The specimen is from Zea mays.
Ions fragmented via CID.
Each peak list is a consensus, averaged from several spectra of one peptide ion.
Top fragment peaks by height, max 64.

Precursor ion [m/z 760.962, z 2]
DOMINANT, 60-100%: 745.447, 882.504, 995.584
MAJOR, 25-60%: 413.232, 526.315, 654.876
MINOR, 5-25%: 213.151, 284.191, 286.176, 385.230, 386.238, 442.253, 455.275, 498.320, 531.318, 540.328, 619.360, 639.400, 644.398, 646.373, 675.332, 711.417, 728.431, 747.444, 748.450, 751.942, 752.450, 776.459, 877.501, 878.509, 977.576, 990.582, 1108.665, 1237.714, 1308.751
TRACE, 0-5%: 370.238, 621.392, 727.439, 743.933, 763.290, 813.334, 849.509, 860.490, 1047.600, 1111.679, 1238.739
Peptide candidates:
  VIAEILHTIGSVLR - 99%
Fragment annotation: 531.318 (y5) | 644.398 (y6 +I) | 745.447 (y7 +T) | 882.504 (y8 +H) | 995.584 (y9 +L) | 1108.665 (y10 +I) | 1237.714 (y11 +E) | 619.360 (y11^2) | 1308.751 (y12 +A) | 654.876 (y12^2) | 711.417 (y13^2 +I) | 284.191 (b3 +VIA) | 413.232 (b4 +E) | 526.315 (b5 +I) | 639.400 (b6 +L) | 776.459 (b7 +H) | 877.501 (b8 +T) | 990.582 (b9 +I) | 1047.600 (b10 +G) | 370.238 (y3-17) | 727.439 (y7-18) | 728.431 (y7-17) | 977.576 (y9-18) | 646.373 (y12-17^2) | 621.392 (b6-18) | 498.320 (a5) | 748.450 (a7) | 849.509 (a8) | 751.942 (precursor-18^2) | 752.450 (precursor-17^2)